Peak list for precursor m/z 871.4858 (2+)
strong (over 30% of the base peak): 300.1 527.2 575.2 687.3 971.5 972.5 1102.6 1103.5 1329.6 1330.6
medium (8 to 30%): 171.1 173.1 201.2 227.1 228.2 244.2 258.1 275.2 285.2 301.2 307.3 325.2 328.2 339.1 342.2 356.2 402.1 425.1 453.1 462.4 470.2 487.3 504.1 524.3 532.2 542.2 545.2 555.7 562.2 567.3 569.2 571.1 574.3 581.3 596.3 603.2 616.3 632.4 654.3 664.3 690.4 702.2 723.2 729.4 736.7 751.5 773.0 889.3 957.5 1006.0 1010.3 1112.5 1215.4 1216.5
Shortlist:
1. LADINIMGQVLSALGAR (confidence 0.99)
Modified residues: none | Chemical formula: C75H132N22O23S | Precursor mass error: +0.8 ppm | Bond coverage: 8 of 16 | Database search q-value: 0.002 | Specificity: one end was not made by the enzyme | Stretches of unproven order: L1-D3, G8-V10, A13-R17
Identified fragments:
487.3: y5+
574.3: y6+
687.3: y7+
971.5: y10+
1102.6: y11+
1329.6: y13+
300.1: b3+
527.2: b5+
470.2: y5-NH3+
1103.5: y11+ M+1
1330.6: y13+ M+1

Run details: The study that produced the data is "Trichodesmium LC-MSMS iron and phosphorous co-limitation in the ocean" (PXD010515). The biological source of the sample is Trichodesmium erythraeum IMS101. Sample details: strain: IMS101. The digest was prepared with trypsin. MS/MS acquired on Orbitrap Fusion. Fragments were measured at unit resolution, so match them within 0.5 m/z.